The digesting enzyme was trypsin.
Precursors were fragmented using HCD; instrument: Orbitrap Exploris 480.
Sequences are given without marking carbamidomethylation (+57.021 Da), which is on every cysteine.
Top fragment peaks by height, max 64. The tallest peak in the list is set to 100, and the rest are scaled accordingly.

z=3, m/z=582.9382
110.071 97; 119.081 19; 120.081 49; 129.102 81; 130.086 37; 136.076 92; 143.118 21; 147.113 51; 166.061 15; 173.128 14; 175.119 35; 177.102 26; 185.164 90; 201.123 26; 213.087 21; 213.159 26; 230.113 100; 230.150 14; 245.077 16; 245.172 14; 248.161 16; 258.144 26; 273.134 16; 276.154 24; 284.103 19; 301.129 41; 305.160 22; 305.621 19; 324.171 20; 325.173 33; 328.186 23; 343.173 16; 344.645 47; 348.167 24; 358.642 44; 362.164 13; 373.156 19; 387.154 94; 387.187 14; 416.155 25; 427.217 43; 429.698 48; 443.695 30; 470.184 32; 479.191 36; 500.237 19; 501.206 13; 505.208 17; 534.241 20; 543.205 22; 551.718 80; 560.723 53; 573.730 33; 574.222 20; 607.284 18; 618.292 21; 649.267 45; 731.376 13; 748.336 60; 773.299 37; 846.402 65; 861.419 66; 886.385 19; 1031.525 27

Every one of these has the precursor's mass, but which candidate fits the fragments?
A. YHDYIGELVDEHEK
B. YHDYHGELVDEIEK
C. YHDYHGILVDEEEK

Answer: C
The counts of b and y ions that match are 4 for A, 8 for B and 16 for C.

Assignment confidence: 0.99
Assignments: 147.113 is y1, 276.154 is y2, 534.241 is y4, 649.267 is y5, 748.336 is y6, 861.419 is y7, 1031.525 is y9, 301.129 is b2, 416.155 is b3, 358.642 is b5++, 773.299 is b6, 387.154 is b6++, 886.385 is b7, 443.695 is b7++, 500.237 is b8++, 607.284 is b10++, 129.102 is y1-H2O, 130.086 is y1-NH3, 258.144 is y2-H2O, 387.187 is y3-H2O, 273.134 is a2, 185.164 is int LV-CO, 213.159 is int LV, 245.077 is int DE, 328.186 is int LVD, 110.071 is imm(H), 136.076 is imm(Y)